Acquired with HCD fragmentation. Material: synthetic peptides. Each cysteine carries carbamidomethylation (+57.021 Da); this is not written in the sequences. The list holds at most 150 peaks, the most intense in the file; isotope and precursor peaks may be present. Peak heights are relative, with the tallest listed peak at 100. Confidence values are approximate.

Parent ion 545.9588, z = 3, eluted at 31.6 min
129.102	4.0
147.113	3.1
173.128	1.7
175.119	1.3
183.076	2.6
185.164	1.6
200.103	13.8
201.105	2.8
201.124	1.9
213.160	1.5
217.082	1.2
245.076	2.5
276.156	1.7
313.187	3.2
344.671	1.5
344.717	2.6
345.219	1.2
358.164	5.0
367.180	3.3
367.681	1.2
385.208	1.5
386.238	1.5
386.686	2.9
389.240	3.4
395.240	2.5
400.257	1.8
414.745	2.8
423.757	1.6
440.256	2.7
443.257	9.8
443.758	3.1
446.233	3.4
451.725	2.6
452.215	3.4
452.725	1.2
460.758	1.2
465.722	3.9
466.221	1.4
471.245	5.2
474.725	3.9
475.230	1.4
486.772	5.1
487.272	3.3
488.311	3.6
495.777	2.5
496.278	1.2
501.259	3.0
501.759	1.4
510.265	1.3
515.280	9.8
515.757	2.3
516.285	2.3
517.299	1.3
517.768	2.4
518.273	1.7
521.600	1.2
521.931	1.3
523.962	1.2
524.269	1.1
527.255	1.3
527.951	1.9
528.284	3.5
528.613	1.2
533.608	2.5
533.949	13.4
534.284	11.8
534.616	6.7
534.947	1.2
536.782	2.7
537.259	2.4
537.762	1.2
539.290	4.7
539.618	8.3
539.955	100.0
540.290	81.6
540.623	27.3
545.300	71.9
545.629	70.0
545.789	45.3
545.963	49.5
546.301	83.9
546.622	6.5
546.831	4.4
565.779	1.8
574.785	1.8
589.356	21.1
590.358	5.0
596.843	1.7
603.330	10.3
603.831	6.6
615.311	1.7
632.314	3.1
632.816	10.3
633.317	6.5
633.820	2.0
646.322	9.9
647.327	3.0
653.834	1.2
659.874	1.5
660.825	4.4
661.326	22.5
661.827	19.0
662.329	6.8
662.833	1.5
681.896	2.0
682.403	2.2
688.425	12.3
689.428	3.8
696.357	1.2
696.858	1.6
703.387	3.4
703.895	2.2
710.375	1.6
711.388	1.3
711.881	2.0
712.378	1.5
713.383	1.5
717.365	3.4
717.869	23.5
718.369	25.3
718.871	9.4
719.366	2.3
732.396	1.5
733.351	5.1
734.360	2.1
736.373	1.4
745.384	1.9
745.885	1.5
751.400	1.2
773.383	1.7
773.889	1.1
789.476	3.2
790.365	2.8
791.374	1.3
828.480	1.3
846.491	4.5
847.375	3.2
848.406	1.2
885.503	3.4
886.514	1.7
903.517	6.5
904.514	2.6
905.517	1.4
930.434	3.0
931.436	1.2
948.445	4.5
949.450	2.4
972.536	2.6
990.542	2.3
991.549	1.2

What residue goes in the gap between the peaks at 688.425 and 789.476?
They sit 101.051 apart, and that matches threonine (T) (residue mass 101.048).

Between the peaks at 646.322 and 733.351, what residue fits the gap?
The spacing comes out at 87.029. That corresponds to serine (S), residue mass 87.032.

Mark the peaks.
539.955 p-H2O^3+
546.301 p^3+ isotope
540.290 p-H2O^3+ isotope
545.963 p^3+
540.623 p-H2O^3+ 2nd isotope
589.356 y5
688.425 y6
646.322 b6
515.280 b5
443.257 y9-H2O^2+
903.517 y9
733.351 b7
486.772 y10-H2O^2+
590.358 y5 isotope
846.491 y8
948.445 b10
129.102 y1-H2O
465.722 b10-H2O^2+
474.725 b10^2+
689.428 y6 isotope
488.311 y4
885.503 y9-H2O
389.240 y3
367.180 b7^2+
487.272 y10-H2O^2+ isotope
789.476 y7
147.113 y1
443.758 y9-H2O^2+ isotope
647.327 b6 isotope
930.434 b10-H2O
386.686 b8-H2O^2+
414.745 y8-H2O^2+
904.514 y9 isotope
344.717 y6^2+
972.536 y10-H2O
395.240 y7^2+
495.777 y10^2+
949.450 b10 isotope
990.542 y10
516.285 b5 isotope
734.360 b7 isotope
201.124 int(TV)
745.384 b15^2+
574.785 b12^2+
565.779 b12-H2O^2+
400.257 b4
173.128 int(TV-CO)
276.156 y2
615.311 b13-H2O^2+
886.514 y9-H2O isotope
423.757 y8^2+
185.164 int(VL-CO)
386.238 y7-H2O^2+
745.885 b15^2+ isotope
213.160 int(VL)
466.221 b10-H2O^2+ isotope
475.230 b10^2+ isotope
905.517 y9 2nd isotope
736.373 b15-H2O^2+
828.480 y8-H2O
991.549 y10 isotope
345.219 y6^2+ isotope
367.681 b7^2+ isotope
496.278 y10^2+ isotope
931.436 b10-H2O isotope

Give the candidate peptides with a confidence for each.
KTAVDMSGGTVTVLEK
Probability: 99%
Close rivals: none found